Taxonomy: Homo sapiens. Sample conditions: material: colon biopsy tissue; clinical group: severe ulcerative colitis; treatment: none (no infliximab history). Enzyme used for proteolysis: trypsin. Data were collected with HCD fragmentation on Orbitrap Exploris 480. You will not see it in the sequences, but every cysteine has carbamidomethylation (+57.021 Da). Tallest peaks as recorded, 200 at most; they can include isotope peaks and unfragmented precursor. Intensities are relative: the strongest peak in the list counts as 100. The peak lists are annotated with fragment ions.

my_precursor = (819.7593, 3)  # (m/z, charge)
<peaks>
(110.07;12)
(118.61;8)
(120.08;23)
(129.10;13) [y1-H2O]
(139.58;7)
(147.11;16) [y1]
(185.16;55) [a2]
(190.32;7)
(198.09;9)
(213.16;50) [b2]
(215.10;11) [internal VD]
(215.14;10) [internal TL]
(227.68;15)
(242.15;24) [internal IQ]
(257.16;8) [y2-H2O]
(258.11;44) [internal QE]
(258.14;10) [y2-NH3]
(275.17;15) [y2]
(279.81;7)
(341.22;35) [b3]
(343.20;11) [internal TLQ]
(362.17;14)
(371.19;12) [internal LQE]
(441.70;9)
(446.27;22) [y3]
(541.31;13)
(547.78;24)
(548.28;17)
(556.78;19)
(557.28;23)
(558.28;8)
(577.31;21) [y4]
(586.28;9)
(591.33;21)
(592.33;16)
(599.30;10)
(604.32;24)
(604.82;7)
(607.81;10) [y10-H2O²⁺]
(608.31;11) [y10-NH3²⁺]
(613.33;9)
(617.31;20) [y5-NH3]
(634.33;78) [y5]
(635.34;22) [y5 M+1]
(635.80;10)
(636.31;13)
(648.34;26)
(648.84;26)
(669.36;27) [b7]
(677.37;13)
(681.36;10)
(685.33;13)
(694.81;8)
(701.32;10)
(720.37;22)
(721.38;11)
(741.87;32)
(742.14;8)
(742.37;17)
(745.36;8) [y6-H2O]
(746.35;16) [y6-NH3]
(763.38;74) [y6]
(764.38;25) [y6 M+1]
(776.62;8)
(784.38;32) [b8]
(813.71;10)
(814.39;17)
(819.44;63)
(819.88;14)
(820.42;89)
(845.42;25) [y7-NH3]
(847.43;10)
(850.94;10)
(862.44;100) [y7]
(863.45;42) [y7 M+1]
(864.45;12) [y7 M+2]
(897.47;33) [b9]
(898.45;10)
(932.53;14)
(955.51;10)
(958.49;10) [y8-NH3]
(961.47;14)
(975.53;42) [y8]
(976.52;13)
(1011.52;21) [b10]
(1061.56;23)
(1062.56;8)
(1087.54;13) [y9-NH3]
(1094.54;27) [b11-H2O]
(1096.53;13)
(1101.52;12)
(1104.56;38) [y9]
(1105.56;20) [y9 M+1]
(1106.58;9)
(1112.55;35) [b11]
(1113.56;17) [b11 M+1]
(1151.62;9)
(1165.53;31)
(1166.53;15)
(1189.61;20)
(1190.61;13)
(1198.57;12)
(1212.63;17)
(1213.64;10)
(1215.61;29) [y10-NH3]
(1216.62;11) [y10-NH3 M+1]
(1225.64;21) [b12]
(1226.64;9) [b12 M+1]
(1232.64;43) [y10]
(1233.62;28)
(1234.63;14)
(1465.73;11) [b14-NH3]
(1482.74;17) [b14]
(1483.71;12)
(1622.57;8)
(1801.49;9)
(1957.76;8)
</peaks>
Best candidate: VIQGDGVDINTLQEIVEGMK[Carbamyl]QK
Reliability: fairly high
Modifications: carbamylation on K20
Theoretical neutral mass: 2456.2581 Da
Error: -0.8 ppm
Explained intensity: 54%
Cleavages seen: 17 of 21
Protein match: Nicotinamide phosphoribosyltransferase (NAMPT, P43490)
Position in protein: 350-371
Protein's organism: Homo sapiens